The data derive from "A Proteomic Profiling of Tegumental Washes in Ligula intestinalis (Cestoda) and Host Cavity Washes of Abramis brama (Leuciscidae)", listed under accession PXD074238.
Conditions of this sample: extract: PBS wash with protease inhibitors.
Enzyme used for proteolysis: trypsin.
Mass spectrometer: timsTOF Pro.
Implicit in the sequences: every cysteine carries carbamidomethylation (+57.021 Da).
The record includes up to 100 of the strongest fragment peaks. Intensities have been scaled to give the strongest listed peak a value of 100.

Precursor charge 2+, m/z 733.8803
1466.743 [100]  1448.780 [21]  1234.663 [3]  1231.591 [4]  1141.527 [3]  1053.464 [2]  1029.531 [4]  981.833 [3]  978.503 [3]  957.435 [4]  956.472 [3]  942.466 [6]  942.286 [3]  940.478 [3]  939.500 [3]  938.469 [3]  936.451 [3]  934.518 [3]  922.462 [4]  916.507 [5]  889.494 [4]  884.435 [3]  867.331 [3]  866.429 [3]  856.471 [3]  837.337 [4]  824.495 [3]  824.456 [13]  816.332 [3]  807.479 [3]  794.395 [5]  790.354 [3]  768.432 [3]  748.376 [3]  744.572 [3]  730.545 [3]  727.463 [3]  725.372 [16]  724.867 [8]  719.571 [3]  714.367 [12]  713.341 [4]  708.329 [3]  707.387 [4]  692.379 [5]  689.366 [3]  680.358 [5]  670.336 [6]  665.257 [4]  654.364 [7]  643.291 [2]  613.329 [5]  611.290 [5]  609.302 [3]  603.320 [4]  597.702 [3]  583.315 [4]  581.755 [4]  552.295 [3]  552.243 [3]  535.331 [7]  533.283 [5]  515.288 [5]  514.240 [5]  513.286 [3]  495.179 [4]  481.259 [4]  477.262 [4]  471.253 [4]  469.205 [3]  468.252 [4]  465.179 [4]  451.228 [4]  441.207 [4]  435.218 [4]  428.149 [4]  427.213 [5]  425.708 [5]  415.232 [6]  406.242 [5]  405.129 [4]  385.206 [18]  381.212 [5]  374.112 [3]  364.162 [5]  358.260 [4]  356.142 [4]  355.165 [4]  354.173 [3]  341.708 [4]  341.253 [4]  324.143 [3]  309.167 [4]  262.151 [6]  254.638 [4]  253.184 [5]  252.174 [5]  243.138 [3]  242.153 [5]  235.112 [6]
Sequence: K(fo)LDEEVAAAHLDK - very likely, 85%
Formula: C63H103N17O23
Bond coverage: 6 of 12
Peak assignments: [(252.17, "b2-18"), (385.21, "b3"), (468.25, "y9-18^2+"), (477.26, "y9^2+"), (583.32, "y5"), (603.32, "b11^2+"), (643.29, "b5"), (654.36, "y6"), (707.39, "y7-18"), (724.87, "precursor-18^2+"), (725.37, "precursor-17^2+"), (824.46, "y8"), (866.43, "b8-18"), (884.44, "b8"), (1466.74, "precursor")]